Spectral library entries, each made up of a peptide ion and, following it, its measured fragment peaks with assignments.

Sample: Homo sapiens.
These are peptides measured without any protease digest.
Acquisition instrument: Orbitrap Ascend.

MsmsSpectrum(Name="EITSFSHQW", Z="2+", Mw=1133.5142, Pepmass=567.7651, mz=[110.071, 114.091, 120.081, 129.066, 129.102, 136.076, 144.081, 146.060, 155.082, 159.092, 166.086, 173.092, 182.082, 184.073, 187.108, 188.071, 189.087, 197.129, 201.087, 201.124, 205.098, 209.093, 210.168, 215.139, 217.082, 221.093, 225.124, 227.196, 233.096, 237.124, 259.122, 261.090, 267.133, 285.138, 293.113, 322.249, 326.172, 377.182, 417.322, 435.333, 436.337, 451.376, 453.199, 454.348, 470.214, 475.213, 549.421, 557.245, 558.796, 645.497, 659.315, 704.314, 734.363, 754.347, 774.336, 791.346, 792.359, 883.264, 892.400, 893.414, 897.487, 905.394, 919.419, 933.438], relInt=[2, 2, 9, 2, 6, 8, 2, 3, 4, 6, 7, 3, 2, 3, 7, 16, 4, 4, 3, 4, 5, 1, 2, 11, 3, 1, 2, 1, 2, 3, 3, 2, 2, 3, 2, 3, 3, 2, 3, 2, 13, 2, 3, 6, 2, 3, 100, 5, 2, 7, 3, 5, 3, 3, 3, 6, 2, 2, 7, 2, 7, 2, 17, 7], ann=["Imm-H", "", "Imm-F", "", "", "", "", "", "", "Imm-W", "", "", "", "", "", "", "", "", "", "", "y1", "", "", "a2", "", "", "b2-18", "", "", "", "", "", "", "", "", "", "b3-18", "", "", "", "", "", "", "", "y3", "", "", "y4", "", "", "", "y5", "", "", "", "y6", "", "", "y7", "", "", "", "", ""])
ID confidence: firm, 99%

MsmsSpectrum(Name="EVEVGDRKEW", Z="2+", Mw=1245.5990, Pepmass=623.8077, mz=[112.051, 118.123, 120.081, 124.584, 129.102, 133.086, 136.062, 136.076, 152.057, 155.119, 159.092, 182.082, 183.113, 188.071, 195.382, 199.181, 201.087, 201.124, 202.275, 205.098, 211.108, 221.084, 229.118, 230.494, 283.177, 292.129, 340.151, 358.162, 363.166, 445.231, 488.814, 490.216, 500.746, 501.177, 505.177, 512.759, 521.763, 559.288, 606.287, 615.305, 618.338, 650.752, 677.372, 685.644, 720.740, 736.587, 790.385, 889.452, 1000.485, 1018.495, 1042.513, 1172.546, 1228.597, 1246.607], relInt=[2, 3, 3, 1, 3, 2, 2, 6, 2, 2, 4, 3, 12, 6, 2, 3, 2, 20, 1, 3, 5, 3, 5, 1, 2, 4, 2, 3, 2, 3, 2, 2, 4, 2, 2, 2, 8, 4, 2, 4, 7, 2, 3, 2, 2, 2, 27, 19, 5, 46, 3, 7, 52, 100], ann=["", "", "", "", "", "", "", "", "", "", "Imm-W", "", "", "", "", "", "", "a2", "", "y1", "b2-18", "", "b2", "", "", "", "b3-18", "b3", "", "y7^2+", "", "", "y8-18^2+", "", "", "b9-18^2+", "b9^2+", "y9^2+", "", "", "y4", "", "", "", "", "", "y6", "y7", "y8-18", "y8", "b9", "", "", "parent"])
ID confidence: firm, 99%

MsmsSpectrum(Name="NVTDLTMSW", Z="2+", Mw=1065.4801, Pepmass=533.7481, mz=[120.081, 129.102, 132.102, 136.076, 143.118, 146.060, 159.092, 165.055, 166.086, 171.113, 173.129, 182.081, 183.113, 184.073, 185.165, 186.124, 187.108, 188.071, 189.123, 191.118, 199.180, 200.139, 201.124, 205.097, 207.113, 214.119, 215.139, 217.082, 228.135, 243.134, 246.124, 253.119, 267.135, 274.118, 292.129, 315.167, 327.203, 330.166, 336.192, 343.162, 366.197, 413.203, 430.194, 456.245, 515.222, 543.278, 549.315, 626.316, 644.328, 660.347, 675.418, 703.388, 726.372, 731.384, 739.419, 757.352, 837.326, 850.459, 862.403, 878.452, 907.482, 919.341, 935.474, 1065.742], relInt=[96, 5, 14, 15, 18, 6, 13, 8, 31, 4, 4, 14, 5, 4, 4, 27, 20, 82, 32, 5, 4, 11, 20, 40, 4, 5, 7, 7, 4, 4, 5, 8, 5, 4, 51, 7, 6, 5, 9, 7, 5, 6, 6, 7, 4, 4, 7, 7, 9, 36, 5, 26, 4, 100, 10, 7, 5, 43, 5, 85, 5, 22, 60, 7], ann=["", "", "", "", "", "", "Imm-W", "", "", "", "", "", "", "", "", "a2", "", "", "", "", "", "", "", "y1", "", "b2", "", "", "", "", "", "", "", "y2-18", "y2", "b3", "", "", "", "", "", "", "b4", "", "", "b5", "", "b6-18", "b6", "", "", "", "", "", "", "b7-18", "", "", "b8", "", "", "", "", ""])
ID confidence: firm, 99%